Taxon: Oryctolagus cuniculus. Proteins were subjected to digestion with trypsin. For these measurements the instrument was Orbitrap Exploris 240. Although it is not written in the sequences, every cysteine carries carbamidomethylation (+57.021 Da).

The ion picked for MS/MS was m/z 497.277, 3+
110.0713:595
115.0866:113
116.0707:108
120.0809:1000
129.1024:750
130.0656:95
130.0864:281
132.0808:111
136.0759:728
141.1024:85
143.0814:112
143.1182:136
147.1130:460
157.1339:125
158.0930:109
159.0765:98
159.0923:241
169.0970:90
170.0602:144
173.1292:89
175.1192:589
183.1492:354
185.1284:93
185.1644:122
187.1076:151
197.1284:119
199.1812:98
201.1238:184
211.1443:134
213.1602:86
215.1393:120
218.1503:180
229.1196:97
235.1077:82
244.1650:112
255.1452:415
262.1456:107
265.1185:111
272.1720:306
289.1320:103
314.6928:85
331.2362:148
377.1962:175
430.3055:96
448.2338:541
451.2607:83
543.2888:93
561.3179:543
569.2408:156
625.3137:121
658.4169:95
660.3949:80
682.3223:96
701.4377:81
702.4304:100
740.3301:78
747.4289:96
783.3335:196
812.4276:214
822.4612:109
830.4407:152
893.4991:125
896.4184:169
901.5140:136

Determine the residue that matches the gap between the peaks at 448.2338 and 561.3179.
Here the gap is 113.0841, a match for leucine or isoleucine (L/I) with its residue mass of 113.0841.

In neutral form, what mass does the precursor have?
Take the m/z, subtract 1.00728, multiply what remains by 3, and you get 1488.809 Da.

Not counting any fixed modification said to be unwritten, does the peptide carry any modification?
No, none.

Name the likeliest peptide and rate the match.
{"KREELSSVLAAMR": "firm, 99%"}

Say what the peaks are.
175.1192 y1
377.1962 y3
448.2338 y4
561.3179 y5
543.2888 b4
830.4407 b7
158.0930 y1-NH3
289.1320 y2-NH3
812.4276 b7-H2O